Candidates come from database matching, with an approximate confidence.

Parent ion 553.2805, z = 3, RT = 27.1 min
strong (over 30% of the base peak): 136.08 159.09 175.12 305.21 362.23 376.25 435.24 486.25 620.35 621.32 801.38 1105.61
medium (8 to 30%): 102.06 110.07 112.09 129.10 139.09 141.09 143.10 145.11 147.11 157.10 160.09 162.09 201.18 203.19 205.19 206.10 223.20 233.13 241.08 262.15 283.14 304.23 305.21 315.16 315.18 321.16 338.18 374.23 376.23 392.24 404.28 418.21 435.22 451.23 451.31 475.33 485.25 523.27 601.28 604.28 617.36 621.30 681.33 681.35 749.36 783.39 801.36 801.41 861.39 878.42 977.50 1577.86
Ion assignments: 175.12 y1, 338.18 y2, 435.24 y3, 621.32 y4, 749.36 y5, 878.42 y6, 977.50 y7, 376.25 b1, 523.27 b2, 681.35 b4, 321.16 y2-NH3, 418.21 y3-NH3, 604.28 y4-NH3, 861.39 y6-NH3, 617.36 b4-CH4SO, 102.06 E immonium, 112.09 R-NH3 immonium, 136.08 Y immonium, 159.09 W immonium, 305.21 cleaved tag
Candidate sequences:
- (itraq8)-AM(ox)TGVEQWPYR, 99%
PTMs: an iTRAQ 8-plex tag on the N-terminus and oxidation on M2
Mass error: -2.4 ppm
Explained intensity: 42%
Bonds covered: 9 of 10
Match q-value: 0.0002
Protein's organism: Felis catus
Observed mass: 1656.820 Da
Order not fixed by the main ion series: T3-G4

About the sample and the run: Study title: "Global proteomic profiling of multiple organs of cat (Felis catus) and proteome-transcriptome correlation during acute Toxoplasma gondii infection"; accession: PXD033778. The sample derives from Felis catus. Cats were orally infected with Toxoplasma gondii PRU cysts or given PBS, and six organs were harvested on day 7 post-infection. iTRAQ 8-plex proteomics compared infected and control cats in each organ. Sample conditions: time: 7 days post-infection. Enzyme used for proteolysis: trypsin. Instrument = TripleTOF 5600.